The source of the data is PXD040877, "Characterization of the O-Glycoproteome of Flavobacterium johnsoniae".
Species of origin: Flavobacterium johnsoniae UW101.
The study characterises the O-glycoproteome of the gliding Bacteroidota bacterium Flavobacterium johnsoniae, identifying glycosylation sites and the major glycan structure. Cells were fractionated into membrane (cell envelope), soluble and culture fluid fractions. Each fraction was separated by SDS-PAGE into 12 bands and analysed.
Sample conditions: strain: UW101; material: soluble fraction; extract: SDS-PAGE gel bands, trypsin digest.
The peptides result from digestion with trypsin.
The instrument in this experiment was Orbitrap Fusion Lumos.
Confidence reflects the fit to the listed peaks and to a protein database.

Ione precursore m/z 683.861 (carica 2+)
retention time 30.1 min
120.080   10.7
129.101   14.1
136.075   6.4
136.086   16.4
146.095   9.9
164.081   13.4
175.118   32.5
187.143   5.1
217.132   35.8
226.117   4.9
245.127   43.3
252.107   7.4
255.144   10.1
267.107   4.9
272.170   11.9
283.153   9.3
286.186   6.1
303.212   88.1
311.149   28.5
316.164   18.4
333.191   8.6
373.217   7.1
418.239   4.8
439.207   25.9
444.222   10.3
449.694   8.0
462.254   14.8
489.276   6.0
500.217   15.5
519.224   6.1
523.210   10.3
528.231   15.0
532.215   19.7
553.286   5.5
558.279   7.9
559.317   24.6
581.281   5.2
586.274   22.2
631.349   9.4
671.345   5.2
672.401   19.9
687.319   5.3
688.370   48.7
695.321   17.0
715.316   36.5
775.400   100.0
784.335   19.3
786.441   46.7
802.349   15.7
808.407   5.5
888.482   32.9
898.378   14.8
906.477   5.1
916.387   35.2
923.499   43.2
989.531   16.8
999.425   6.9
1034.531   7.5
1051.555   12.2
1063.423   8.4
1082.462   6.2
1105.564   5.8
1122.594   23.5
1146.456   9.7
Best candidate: [+26.0157]-FAAQHNISVTPR
Confidence in the match: very likely
Modified residues: an acetaldehyde adduct on the N-terminus | Explained intensity: 37% | Bond coverage: 9 of 11 | Observed mass: 1365.707 Da | Order not fixed by the main ion series: F1-A2, S8-V9
Fragment annotation: 175.12 y_1 | 272.17 y_2 | 373.22 y_3 | 559.32 y_5 | 672.40 y_6 | 786.44 y_7 | 923.50 y_8 | 462.25 y_8^2+ | 1051.56 y_9 | 1122.59 y_10 | 245.13 b_2 | 316.16 b_3 | 444.22 b_4 | 581.28 b_5 | 695.32 b_6 | 808.41 b_7 | 255.14 y_2-17 | 906.48 y_8-17 | 1034.53 y_9-17 | 1105.56 y_10-17 | 553.29 y_10-17^2+ | 146.10 a_1 | 217.13 a_2 | 120.08 Imm-F